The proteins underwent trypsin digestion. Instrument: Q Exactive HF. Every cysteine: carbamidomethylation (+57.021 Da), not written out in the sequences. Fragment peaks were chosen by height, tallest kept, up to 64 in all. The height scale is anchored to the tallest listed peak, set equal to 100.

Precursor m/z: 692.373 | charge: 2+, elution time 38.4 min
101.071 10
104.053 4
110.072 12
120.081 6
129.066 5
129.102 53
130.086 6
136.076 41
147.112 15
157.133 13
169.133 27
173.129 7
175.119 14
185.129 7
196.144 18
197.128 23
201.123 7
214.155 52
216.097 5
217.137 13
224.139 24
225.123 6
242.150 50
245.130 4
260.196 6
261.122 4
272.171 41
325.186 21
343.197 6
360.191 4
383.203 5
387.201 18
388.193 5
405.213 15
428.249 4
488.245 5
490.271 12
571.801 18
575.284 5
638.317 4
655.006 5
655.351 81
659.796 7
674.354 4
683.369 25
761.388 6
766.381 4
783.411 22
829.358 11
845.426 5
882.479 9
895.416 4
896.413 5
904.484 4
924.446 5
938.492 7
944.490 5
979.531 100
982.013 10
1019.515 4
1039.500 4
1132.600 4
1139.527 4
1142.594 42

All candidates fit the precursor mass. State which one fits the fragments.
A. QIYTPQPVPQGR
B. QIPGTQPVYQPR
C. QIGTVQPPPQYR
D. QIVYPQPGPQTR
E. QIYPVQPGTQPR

E. Count of matched b and y ions: 7 for A, 5 for B, 4 for C, 6 for D and 11 for E.

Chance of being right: 0.99
Explained peaks: 979.531 y9; 655.351 y6; 214.155 a2; 242.150 b2; 1142.594 y10; 272.171 y2; 136.076 imm(Y); 169.133 PV-28 internal; 683.369 prec-18^2+; 224.139 b2-18; 197.128 PV internal; 783.411 y7; 325.186 PVQ internal; 387.201 b3-18; 571.801 y10^2+; 405.213 b3; 175.119 y1; 490.271 y9^2+; 101.071 a1; 882.479 y8; 225.123 b2-17; 383.203 y3-17; 360.191 YPV internal; 766.381 y7-17; 261.122 YP internal